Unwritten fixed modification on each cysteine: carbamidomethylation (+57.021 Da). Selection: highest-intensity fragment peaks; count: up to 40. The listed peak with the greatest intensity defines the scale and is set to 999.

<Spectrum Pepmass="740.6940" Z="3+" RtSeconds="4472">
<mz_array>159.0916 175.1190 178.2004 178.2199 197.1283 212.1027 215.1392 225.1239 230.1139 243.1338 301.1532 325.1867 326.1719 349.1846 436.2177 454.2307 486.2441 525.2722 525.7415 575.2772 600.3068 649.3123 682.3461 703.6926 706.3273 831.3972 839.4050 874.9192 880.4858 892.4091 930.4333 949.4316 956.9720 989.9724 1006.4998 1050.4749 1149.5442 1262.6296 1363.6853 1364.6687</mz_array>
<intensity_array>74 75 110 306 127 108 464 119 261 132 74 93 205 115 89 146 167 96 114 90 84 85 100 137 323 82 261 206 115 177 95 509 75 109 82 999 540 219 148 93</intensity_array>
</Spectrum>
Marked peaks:
175.1190,y1 +R
349.1846,y3 +SS
486.2441,y4 +H
649.3123,y5 +Y
706.3273,y6 +G
892.4091,y7 +W
949.4316,y8 +G
1050.4749,y9 +T
525.7415,y9^2
1149.5442,y10 +V
575.2772,y10^2
1262.6296,y11 +L
1363.6853,y12 +T
682.3461,y12^2
839.4050,y15^2 +GQE
874.9192,y16^2 +A
243.1338,b2 +EL
600.3068,b6
930.4333,y17-NH3^2
225.1239,b2-H2O
326.1719,b3-H2O
454.2307,b4-H2O
525.2722,b5-H2O
215.1392,a2
212.1027,internal TQ-H2O
230.1139,internal TQ
301.1532,internal TQA
159.0916,W immonium
Candidate peptides:
#1 ELTQAGQETLVTGWGYHSSR | 0.99
Modifications: none; Molecular formula: C96H146N28O33; Monoisotopic mass: 2219.0607 Da; Precursor mass error: -0.2 ppm; Share of listed intensity explained: 81%; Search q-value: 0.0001; Stretches of unproven order: E1-L2, T3-Q4, Q7-E8

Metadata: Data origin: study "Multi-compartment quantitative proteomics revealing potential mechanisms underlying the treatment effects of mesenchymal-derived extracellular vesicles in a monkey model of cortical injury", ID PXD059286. Material from Macaca mulatta was analysed. Recorded for this sample: material: depleted plasma; health: cortical injury of primary motor cortex; time: 14 days after injury (before second infusion). The protein sample was treated with trypsin for digestion. Tandem mass spectra were obtained on Orbitrap Fusion Lumos by means of HCD fragmentation.